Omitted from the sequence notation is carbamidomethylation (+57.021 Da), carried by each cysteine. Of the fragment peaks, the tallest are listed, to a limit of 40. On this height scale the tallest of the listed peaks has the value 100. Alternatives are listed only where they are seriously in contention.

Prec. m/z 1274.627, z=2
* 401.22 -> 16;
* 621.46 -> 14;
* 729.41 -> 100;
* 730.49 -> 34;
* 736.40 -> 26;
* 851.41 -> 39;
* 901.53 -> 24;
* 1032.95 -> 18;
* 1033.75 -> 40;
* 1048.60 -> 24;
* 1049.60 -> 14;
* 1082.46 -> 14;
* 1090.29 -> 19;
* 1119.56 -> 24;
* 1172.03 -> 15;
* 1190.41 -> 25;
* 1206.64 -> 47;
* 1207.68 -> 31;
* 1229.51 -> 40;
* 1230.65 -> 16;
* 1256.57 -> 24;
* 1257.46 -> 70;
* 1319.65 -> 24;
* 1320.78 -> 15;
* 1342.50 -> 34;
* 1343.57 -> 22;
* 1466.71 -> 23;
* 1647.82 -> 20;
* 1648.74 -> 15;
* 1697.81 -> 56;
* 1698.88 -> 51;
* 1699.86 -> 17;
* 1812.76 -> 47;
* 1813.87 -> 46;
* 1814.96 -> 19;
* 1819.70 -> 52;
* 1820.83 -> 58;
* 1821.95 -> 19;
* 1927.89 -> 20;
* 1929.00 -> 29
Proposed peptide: VASILHDDCAFLSAFGDLSKPER, 99%
Mods: only the fixed ones
Molecular formula: C112H174N30O36S
Theoretical neutral mass: 2547.2428 Da
Matched intensity: 80%
Backbone bonds with an ion: 12 of 22
Protein match: Endoplasmic reticulum resident protein 44 (Erp44, Q9D1Q6)
Location: 181-203
Neutral mass: 2547.239 Da
Residues the ladder does not order: V1-L5, C9-A10, G16-D17, L18-K20, P21-R23
Explained peaks: 401.22 = y3, 621.46 = b6, 729.41 = y6, 730.49 = y6 isotope, 736.40 = b7, 851.41 = b8, 901.53 = y8, 1032.95 = y18^2, 1048.60 = y9, 1049.60 = y9 isotope, 1082.46 = b10, 1119.56 = y10, 1206.64 = y11, 1207.68 = y11 isotope, 1229.51 = b11, 1230.65 = b11 isotope, 1319.65 = y12, 1320.78 = y12 isotope, 1342.50 = b12, 1343.57 = b12 isotope, 1466.71 = y13, 1647.82 = b15, 1648.74 = b15 isotope, 1697.81 = y15, 1698.88 = y15 isotope, 1812.76 = y16, 1813.87 = y16 isotope, 1819.70 = b17, 1820.83 = b17 isotope, 1927.89 = y17, 1929.00 = y17 isotope

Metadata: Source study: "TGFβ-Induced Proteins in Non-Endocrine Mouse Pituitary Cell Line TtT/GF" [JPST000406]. Sample species: Mus musculus. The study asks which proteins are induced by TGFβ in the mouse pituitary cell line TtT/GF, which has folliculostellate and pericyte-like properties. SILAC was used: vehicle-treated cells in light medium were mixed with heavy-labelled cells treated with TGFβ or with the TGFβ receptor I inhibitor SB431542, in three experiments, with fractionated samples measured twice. The sample: strain: TtT/GF; material: cultured cells; silac mix: vehicle (light) and SB431542 TGFβ receptor I inhibitor (heavy); fraction: fraction 4. The proteins were cleaved with trypsin. The data come from LTQ Orbitrap. Fragment m/z values are accurate only to about 0.5.